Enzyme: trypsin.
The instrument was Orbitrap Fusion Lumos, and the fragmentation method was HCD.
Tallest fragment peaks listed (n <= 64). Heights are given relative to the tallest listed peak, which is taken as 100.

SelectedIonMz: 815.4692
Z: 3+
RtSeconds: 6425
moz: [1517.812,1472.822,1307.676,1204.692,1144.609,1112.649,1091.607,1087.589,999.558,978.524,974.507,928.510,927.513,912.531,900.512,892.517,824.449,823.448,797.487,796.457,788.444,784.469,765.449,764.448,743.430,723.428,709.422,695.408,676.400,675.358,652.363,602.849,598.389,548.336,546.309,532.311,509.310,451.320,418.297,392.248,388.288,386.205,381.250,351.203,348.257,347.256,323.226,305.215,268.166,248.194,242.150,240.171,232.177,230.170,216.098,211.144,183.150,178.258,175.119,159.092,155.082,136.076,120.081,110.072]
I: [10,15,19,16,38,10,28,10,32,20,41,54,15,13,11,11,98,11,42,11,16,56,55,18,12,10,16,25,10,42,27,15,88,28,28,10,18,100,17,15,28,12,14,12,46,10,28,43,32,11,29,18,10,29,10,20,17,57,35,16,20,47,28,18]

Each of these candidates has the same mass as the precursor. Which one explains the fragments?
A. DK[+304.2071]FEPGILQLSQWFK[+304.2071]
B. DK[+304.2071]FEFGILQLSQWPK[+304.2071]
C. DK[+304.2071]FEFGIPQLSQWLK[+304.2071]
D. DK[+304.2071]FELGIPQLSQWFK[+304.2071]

DK[+304.2071]FEPGILQLSQWFK[+304.2071], option A.

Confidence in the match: secure, 99%
Labelled peaks:
* 120.081 = imm F
* 159.092 = imm W
* 268.166 = int PGI
* 305.215 = whole tag
* 381.250 = int PGIL
* 451.320 = y1
* 509.310 = int PGILQ
* 546.309 = b7^2
* 548.336 = b2
* 598.389 = y2
* 602.849 = b8^2
* 695.408 = b3
* 709.422 = int K[+304.2071]FE
* 723.428 = b10^2
* 784.469 = y3
* 796.457 = a4
* 824.449 = b4
* 912.531 = y4
* 978.524 = b6
* 999.558 = y5
* 1091.607 = b7
* 1112.649 = y6
* 1204.692 = b8